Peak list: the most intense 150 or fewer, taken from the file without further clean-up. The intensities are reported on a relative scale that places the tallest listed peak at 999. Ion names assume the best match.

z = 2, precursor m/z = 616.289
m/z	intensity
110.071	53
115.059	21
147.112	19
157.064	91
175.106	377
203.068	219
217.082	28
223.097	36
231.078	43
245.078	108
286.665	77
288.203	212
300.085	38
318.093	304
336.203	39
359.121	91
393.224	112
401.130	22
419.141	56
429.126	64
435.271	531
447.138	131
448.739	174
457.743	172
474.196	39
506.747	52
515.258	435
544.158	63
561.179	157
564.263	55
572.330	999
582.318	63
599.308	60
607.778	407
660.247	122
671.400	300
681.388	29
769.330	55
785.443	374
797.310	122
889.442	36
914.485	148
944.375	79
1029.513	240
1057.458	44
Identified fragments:
* 288.20 = y(2) +VR(+14.02)
* 435.27 = y(3) +F
* 572.33 = y(4) +H
* 671.40 = y(5) +V
* 336.20 = y(5)^2+
* 785.44 = y(6) +N
* 393.22 = y(6)^2+
* 914.49 = y(7) +E
* 457.74 = y(7)^2+
* 1029.51 = y(8) +D
* 515.26 = y(8)^2+
* 203.07 = b(2) +SD
* 318.09 = b(3) +D
* 447.14 = b(4) +E
* 561.18 = b(5) +N
* 660.25 = b(6) +V
* 797.31 = b(7) +H
* 944.38 = b(8) +F
* 448.74 = y(7)-18^2+
* 506.75 = y(8)-17^2+
* 564.26 = y(9)-17^2+
* 300.09 = b(3)-18
* 429.13 = b(4)-18
* 544.16 = b(5)-17
* 419.14 = a(4)
* 607.78 = prec-17^2+
* 217.08 = internal-DE-28
* 245.08 = internal-DE
* 359.12 = internal-DEN
* 110.07 = imm H
Potential peptides:
1. SDDENVHFVR(+14.02)	0.70
2. other	0.30

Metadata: Cleaved with trypsin. The mass spectrometer was LTQ Orbitrap Elite.